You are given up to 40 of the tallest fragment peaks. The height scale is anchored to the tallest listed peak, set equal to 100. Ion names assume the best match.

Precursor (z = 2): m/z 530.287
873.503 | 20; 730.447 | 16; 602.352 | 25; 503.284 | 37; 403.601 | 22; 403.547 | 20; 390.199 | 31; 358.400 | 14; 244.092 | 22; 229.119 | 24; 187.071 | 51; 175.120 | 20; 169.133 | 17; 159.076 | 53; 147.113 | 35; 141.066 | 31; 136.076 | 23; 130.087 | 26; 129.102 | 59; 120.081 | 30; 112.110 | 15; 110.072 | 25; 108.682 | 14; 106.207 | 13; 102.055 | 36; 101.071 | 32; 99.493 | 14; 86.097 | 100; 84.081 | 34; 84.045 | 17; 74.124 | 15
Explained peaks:
y1 +K	147.113
y3 +NE	390.199
y4 +I	503.284
y5 +V	602.352
y8 +GTL	873.503
b2 +GE	187.071
b3 +G	244.092
y1-H2O	129.102
y1-NH3	130.087
a2	159.076
imm E-H2O	84.045
imm K-NH3	84.081
imm L/I	86.097
imm E	102.055
Assignment: GEGTLVINEK
Chance of being right: 0.99
Theoretical neutral mass: 1058.5608 Da; Matched intensity: 61%; Bond coverage: 6 of 9; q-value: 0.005; Protein match: Cleavage factor two protein 2 (CFT2, Q12102); Residues: 815-824

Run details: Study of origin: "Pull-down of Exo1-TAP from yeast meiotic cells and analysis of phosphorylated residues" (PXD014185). Origin (species): Saccharomyces cerevisiae. Sample conditions: strain: VBD2070; material: meiotic cells; genotype: ndt80 deletion, Exo1-TAP, inducible CDC5; treatment: CDC5 induction; time: 8 h 15 min in meiosis (1 h 15 min after CDC5 induction); medium: sporulation medium; extract: Exo1-TAP pull-down, excised gel band. Digest: trypsin. Measured on Q Exactive HF-X (HCD).